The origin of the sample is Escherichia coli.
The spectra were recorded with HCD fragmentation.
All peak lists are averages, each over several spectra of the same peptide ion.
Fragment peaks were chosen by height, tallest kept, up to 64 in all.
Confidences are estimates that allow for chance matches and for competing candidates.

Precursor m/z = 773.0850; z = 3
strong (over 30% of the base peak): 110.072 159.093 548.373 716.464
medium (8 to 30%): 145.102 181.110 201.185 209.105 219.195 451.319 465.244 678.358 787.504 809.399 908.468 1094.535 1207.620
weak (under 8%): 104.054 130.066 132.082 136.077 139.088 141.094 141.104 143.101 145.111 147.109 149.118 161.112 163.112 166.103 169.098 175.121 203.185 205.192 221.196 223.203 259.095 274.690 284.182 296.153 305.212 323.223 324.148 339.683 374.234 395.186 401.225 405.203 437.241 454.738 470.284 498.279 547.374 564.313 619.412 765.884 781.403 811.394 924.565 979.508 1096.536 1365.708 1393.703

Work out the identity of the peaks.
110.072 (Imm-H) | 548.373 (y2) | 159.093 (Imm-W) | 716.464 (y4) | 1094.535 (b7) | 1207.620 (b8) | 209.105 (internal HA) | 809.399 (b4) | 678.358 (b3) | 451.319 (y1) | 465.244 (b1) | 181.110 (internal HA-CO) | 787.504 (y5) | 908.468 (b5) | 141.104 (internal AP-CO) | 305.212 (tag ion) | 1393.703 (b9) | 564.313 (b2) | 324.148 (internal WH) | 169.098 (internal AP) | 619.412 (y3) | 104.054 (Imm-M) | 274.690 (y2++) | 979.508 (b6) | 924.565 (y6) | 1365.708 (a9) | 395.186 (internal WHA) | 765.884 (b10++) | 296.153 (internal WH-CO) | 781.403 (a4)

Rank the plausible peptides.
(+304.21)-C(+57.02)VNMVADLWHAPAPK(+304.21) (high, 99%)

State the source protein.
Glutamate decarboxylase alpha (gadA, P69908), residues 100 to 114; it is shared, with other genes numbering 1.